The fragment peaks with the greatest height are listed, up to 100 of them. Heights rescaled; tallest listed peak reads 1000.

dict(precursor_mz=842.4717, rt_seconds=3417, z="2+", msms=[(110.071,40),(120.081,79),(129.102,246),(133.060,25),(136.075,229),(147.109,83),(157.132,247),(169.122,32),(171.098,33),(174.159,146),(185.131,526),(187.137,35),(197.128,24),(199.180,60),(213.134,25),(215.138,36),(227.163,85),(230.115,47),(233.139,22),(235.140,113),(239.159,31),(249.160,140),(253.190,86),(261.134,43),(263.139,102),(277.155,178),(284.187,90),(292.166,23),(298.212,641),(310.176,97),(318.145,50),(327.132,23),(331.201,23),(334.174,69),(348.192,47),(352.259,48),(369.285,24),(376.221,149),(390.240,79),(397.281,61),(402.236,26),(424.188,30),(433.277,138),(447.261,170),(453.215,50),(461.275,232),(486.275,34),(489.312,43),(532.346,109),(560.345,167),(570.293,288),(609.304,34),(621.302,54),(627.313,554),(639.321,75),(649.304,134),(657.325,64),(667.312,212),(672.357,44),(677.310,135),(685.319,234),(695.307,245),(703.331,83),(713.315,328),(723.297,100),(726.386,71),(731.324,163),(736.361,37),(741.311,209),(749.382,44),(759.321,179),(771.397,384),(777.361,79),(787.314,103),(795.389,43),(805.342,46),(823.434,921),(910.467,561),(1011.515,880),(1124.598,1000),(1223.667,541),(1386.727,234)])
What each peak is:
  1124.598 y10
  823.434 y7
  1011.515 y9
  298.212 b3
  910.467 y8
  627.313 y5
  1223.667 y11
  185.131 b2
  570.293 y4
  157.132 a2
  129.102 y1-H2O
  1386.727 y12
  461.275 b4
  136.075 imm(Y)
  277.155 int. LY
  560.345 b5
  376.221 int. LYV
  249.160 int. LY-CO
  433.277 a4
  532.346 a5
  263.139 int. YV
  310.176 y2
  390.240 int. LLY
  726.386 y6
  318.145 int. GPY
  215.138 int. IT
  424.188 int. PYY
  197.128 int. PV
  327.132 int. YY
  292.166 y2-H2O
Best match: ALLYVITSPVGPYYK, probability 0.99
Molecular formula: C83H126N16O21
Error: +0.3 ppm
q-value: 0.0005
Observed mass: 1682.929 Da
Order taken from the database: A1-L2, P12-Y13, Y14-K15

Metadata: Digestion enzyme: trypsin.